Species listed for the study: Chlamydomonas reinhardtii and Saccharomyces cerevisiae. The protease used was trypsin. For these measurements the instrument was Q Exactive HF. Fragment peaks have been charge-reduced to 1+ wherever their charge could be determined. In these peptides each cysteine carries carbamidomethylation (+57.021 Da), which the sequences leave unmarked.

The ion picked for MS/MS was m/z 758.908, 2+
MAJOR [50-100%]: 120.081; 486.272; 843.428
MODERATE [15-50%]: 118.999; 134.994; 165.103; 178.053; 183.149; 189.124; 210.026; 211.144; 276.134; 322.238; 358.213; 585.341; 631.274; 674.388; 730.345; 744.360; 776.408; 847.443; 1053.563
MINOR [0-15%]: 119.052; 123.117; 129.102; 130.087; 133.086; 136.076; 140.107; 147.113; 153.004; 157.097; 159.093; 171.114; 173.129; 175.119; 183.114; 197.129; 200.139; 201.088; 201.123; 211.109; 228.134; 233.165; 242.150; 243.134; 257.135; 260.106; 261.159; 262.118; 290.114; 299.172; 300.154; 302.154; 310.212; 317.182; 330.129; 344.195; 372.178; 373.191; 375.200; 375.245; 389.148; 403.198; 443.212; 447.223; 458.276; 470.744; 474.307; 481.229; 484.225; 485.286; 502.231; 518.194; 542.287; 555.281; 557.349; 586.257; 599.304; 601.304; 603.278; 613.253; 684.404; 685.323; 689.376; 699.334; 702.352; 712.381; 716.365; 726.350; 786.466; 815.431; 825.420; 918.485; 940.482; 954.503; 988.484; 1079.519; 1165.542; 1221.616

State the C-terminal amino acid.
A, that is, alanine.

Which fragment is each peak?
120.081 imm(F)
486.272 int(PLFQ)
843.428 b8
631.274 b6
585.341 int(PLFQV)
744.360 b7
1053.563 b10
189.124 y2
674.388 y6
358.213 int(PLF)
299.172 y3-H2O
373.191 b4
716.365 a7
330.129 int(AEE)
372.178 int(EEI)
300.154 y3-NH3
603.278 a6
940.482 b9
502.231 b5
726.350 b7-H2O
389.148 int(GMAE)
825.420 b8-H2O
815.431 a8
260.106 int(GMA)
484.225 b5-H2O
310.212 int(IVP)
171.114 b2
447.223 y4-NH3
443.212 int(AEEI)
317.182 y3
302.154 b3
375.200 int(FQV)

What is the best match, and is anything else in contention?
IGMAEEIVPLFQVA (99%)

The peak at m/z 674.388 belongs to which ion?
The ion y6 gives the peak at m/z 674.388; it corresponds to the last 6 residues (PLFQVA), charge 1+.

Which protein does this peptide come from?
Acetyl-CoA carboxylase (ACC1, Q00955, Saccharomyces cerevisiae), residues 1629 to 1642.

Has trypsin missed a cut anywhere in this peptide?
No missed cleavages.

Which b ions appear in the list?
b2, b3, b4, b5, b6, b7, b8, b9 and b10.